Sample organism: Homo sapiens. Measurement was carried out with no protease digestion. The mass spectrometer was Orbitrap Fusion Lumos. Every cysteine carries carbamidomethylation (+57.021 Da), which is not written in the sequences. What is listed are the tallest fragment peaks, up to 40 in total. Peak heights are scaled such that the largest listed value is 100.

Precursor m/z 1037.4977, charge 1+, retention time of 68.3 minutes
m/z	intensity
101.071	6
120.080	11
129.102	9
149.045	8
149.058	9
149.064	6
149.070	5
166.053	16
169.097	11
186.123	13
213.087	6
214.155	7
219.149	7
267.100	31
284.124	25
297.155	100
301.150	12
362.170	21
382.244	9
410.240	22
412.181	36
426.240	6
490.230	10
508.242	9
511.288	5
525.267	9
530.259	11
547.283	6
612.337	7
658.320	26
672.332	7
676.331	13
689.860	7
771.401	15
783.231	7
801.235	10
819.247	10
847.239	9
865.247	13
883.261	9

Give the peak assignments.
mz,ion
101.07,Q immonium
120.08,F immonium
166.05,y1+
219.15,a2+
267.10,y2+
284.12,internal-DPA
297.16,internal-PAQ
362.17,b3+
410.24,internal-PAQI
412.18,internal-DPAQ
490.23,y4-H2O+
508.24,y4+
511.29,internal-PAQIT
530.26,b5+
612.34,y6-CH4SO+
658.32,b6+
676.33,y6+
771.40,b7+

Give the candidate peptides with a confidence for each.
1. FVDPAQITM[+15.9949] (prob. 99%)

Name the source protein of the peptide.
Ribonucleoside-diphosphate reductase large subunit (RRM1, P23921), residues 33 to 41.

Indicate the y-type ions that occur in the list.
y1, y2, y4 and y6.